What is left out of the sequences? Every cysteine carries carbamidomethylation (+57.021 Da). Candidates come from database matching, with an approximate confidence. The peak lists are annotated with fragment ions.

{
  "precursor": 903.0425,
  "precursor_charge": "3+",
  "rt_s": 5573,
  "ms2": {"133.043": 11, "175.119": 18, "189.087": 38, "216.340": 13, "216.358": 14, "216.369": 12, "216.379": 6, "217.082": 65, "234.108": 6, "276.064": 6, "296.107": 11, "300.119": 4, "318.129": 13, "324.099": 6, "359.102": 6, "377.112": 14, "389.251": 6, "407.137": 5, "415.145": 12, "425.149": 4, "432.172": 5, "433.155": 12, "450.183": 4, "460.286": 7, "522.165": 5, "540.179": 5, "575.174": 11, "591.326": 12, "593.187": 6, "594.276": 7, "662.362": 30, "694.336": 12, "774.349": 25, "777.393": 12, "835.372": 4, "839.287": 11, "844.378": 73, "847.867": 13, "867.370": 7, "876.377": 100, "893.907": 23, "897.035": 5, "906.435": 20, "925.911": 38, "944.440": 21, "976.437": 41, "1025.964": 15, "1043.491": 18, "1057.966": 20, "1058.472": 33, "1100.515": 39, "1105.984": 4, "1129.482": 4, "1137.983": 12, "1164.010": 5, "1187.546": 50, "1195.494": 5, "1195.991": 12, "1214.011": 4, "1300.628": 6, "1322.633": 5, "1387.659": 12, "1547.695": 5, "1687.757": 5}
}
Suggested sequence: not identified
Neutral mass: 2706.106 Da

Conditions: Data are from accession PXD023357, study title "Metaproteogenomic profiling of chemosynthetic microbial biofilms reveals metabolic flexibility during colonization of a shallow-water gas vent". Sample conditions: organism: microbial mat metagenome (Epsilon- and Gammaproteobacteria); material: filamentous microbial biofilm; setting: shallow-water marine gas vent, about 3 m depth; extract: total protein, Laemmli buffer and urea, in-gel trypsin digest; method: label-free nanoLC-MS/MS, C18, Q Exactive HF, data-dependent acquisition. The peptides result from digestion with trypsin.